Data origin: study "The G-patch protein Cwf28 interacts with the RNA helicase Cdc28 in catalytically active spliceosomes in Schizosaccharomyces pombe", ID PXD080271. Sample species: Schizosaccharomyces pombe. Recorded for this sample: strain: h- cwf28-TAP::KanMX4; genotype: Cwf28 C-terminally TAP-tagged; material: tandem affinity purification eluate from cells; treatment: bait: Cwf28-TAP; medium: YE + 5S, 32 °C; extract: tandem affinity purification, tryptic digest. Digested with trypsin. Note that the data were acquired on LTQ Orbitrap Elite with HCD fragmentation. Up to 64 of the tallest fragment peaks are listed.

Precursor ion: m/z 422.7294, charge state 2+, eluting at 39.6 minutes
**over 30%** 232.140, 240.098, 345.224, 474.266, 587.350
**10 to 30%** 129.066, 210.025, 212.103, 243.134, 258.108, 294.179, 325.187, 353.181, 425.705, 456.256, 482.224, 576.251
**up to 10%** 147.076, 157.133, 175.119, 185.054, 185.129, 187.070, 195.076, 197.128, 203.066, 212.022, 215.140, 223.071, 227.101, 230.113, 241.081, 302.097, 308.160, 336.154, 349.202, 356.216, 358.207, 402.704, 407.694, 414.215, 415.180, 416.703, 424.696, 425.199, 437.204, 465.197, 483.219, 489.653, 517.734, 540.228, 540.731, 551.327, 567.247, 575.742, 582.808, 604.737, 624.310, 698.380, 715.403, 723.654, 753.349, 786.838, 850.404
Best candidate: EQIELGR
P(correct): 0.99
Precursor mass error: -0.9 ppm | Explained intensity: 69% | Backbone bonds with an ion: 6 of 6 | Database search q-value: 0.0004 | Protein match: Large ribosomal subunit protein uL30C (rpl701, O60143) | Location: 69-75 | Species: Schizosaccharomyces pombe | Residues the ladder does not order: none
Matched peaks: y1 at 175.119, y2 at 232.140, y3 at 345.224, y4 at 474.266, y5 at 587.350, y5 2+ at 294.179, y6 at 715.403, y6 2+ at 358.207, b2 at 258.108, y4-H2O at 456.256, y6-NH3 at 698.380, y6-H2O 2+ at 349.202, b2-H2O at 240.098, b2-NH3 at 241.081, b3-H2O at 353.181, b4-H2O at 482.224, a2 at 230.113, precursor-NH3 2+ at 414.215, internal IE-CO at 215.140, internal IE at 243.134, internal IEL at 356.216